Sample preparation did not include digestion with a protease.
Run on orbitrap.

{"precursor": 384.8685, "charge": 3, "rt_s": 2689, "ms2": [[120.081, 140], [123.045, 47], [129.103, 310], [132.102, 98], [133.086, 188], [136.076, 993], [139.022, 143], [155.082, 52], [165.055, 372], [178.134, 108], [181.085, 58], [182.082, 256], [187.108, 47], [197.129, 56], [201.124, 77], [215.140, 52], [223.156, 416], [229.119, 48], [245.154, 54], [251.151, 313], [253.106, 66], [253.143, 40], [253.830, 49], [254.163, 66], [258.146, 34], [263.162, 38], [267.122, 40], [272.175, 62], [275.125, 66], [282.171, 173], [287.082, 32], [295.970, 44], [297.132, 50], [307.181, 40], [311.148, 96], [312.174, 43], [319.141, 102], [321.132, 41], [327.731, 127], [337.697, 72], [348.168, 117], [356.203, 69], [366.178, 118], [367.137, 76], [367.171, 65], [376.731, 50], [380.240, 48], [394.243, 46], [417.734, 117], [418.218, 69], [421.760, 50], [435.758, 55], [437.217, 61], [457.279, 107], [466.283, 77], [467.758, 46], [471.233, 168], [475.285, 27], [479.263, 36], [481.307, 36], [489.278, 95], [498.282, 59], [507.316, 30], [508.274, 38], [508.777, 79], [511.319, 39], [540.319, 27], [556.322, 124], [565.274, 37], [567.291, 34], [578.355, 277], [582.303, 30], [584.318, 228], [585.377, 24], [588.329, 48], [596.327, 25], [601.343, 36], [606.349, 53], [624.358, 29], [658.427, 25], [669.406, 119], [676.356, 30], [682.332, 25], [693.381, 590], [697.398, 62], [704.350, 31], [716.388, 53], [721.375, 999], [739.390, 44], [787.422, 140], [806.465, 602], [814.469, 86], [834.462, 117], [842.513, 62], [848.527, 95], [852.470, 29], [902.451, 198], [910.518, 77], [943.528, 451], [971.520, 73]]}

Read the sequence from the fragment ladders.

Precursor at m/z 384.8685 and 3+, hence neutral mass 1151.584 Da.

Series: y; read from: C-terminus; start: water plus a proton (19.018):
y1 182.082: +163.064 = Y
y2 319.141: +137.059 = H
y4 588.329: +269.188 = possibly L/I + R
y5 716.388: +128.059 = Q
y6 787.422: +71.034 = A
y7 902.451: +115.029 = D
Last y -> MH+ (whole peptide): 250.14 = possibly H + L/I

b ions, from the N-terminus, starting at a proton (1.007):
b2 251.151: +250.144 = possibly H + L/I
b3 366.178: +115.027 = D
b4 437.217: +71.039 = A
b5 565.274: +128.057 = Q
b6 721.375: +156.101 = R
b7 834.462: +113.087 = L/I
b8 971.520: +137.058 = H
Beyond the last b ion, up to the whole peptide (MH+, less water): 163.06 = Y

The steps fix (250.144 Da)DAQRLHY, where a mass stands for residues that they leave open. Any L could be I.

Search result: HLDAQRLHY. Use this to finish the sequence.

HL weighs 250.143, for the gap of 250.144.
Peptide mass: 1151.584 Da (calculated).

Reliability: confident
Fragment annotation:
- Imm-Y, 136.076
- y1, 182.082
- a2, 223.156
- b2, 251.151
- y2, 319.141
- b3-H2O, 348.168
- internal AQR, 356.203
- b3, 366.178
- b7^2, 417.734
- b4, 437.217
- internal DAQR, 471.233
- y8^2, 508.274
- b5, 565.274
- y4, 588.329
- a6, 693.381
- b6-NH3, 704.350
- y5, 716.388
- b6, 721.375
- y6, 787.422
- a7, 806.465
- b7, 834.462
- y7, 902.451
- a8, 943.528
- b8, 971.520